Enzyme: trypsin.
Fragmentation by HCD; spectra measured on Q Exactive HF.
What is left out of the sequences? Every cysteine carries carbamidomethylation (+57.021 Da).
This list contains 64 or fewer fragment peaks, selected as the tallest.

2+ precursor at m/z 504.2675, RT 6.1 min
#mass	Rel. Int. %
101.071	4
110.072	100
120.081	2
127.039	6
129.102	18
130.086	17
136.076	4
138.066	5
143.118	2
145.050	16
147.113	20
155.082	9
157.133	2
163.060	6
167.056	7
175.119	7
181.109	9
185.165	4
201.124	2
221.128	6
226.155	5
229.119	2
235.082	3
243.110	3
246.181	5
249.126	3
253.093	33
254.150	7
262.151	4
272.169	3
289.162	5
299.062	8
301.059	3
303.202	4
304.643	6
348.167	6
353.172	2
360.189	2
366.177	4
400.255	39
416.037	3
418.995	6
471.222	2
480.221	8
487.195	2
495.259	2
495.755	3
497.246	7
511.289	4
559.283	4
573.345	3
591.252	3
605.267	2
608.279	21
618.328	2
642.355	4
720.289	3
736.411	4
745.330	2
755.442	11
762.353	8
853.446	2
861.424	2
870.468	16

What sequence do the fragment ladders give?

The 2+ precursor ion, m/z 504.2675, has neutral mass 1006.520 Da.

y series, read from the C-terminus, beginning at water plus a proton (19.018):
y1 147.113: +128.095 = K
y2 246.181: +99.068 = V
y3 303.202: +57.021 = G
y4 400.255: +97.053 = P
y6 642.355: +242.100 = perhaps N + Q (order unknown)
y7 755.442: +113.087 = L/I
y8 870.468: +115.026 = D
Beyond the last y ion, up to the whole peptide (MH+): 137.06 = H

b ladder as read from the N-terminus, with a proton (1.007) as the base:
b2 253.093: +252.086 = perhaps D + H (order unknown)
b3 366.177: +113.084 = L/I
b4 480.221: +114.044 = N
b5 608.279: +128.058 = Q
b7 762.353: +154.074 = perhaps G + P (order unknown)
b8 861.424: +99.071 = V
Mass difference, last b ion to MH+ minus H2O: 128.09 = K

So the match is HDLNQPGVK, and its mass works out to 1006.520 Da. The masses do not tell L from I, so that choice is not read from the ladders.

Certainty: confident, 99%
Fragment annotation:
imm Q 101.07
imm H 110.07
y1-H2O 129.10
y1-NH3 130.09
y1 147.11
int(PG) 155.08
int(DL-CO) 201.12
int(DL) 229.12
b2-H2O 235.08
int(NQ) 243.11
y2 246.18
b2 253.09
int(PGV) 254.15
y3 303.20
b5 2+ 304.64
b3-H2O 348.17
b6 2+ 353.17
b3 366.18
y4 400.26
int(DLNQ) 471.22
b4 480.22
precursor-H2O 2+ 495.26
precursor-NH3 2+ 495.76
y5-NH3 511.29
b5-NH3 591.25
b5 608.28
y6 642.36
b7-NH3 745.33
y7 755.44
b7 762.35
y8-NH3 853.45
b8 861.42
y8 870.47